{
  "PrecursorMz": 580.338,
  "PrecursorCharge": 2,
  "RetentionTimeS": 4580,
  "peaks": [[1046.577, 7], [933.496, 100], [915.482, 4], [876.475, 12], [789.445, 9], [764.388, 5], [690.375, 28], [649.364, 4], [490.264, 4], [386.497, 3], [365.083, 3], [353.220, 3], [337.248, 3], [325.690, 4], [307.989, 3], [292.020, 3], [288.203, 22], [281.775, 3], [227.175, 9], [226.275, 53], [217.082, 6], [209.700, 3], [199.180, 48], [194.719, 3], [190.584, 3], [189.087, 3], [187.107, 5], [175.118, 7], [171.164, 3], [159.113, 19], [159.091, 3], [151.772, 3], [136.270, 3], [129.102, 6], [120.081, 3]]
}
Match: LIGSVSISDLR, probability 99%
Fragment ions: 159.113 int. SV-CO | 175.118 y1 | 187.107 int. SV | 199.180 a2 | 227.175 b2 | 288.203 y2 | 353.220 b4-H2O | 490.264 y4 | 690.375 y6 | 789.445 y7 | 876.475 y8 | 915.482 y9-H2O | 933.496 y9 | 1046.577 y10

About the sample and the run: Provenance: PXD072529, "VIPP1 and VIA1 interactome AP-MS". Species listed for the study: Synechocystis sp. PCC 6803 and Chlamydomonas reinhardtii. Recorded for this sample: extract: co-immunoprecipitation eluate, in-gel trypsin digest. The protease used was trypsin. Peptide fragmentation: HCD.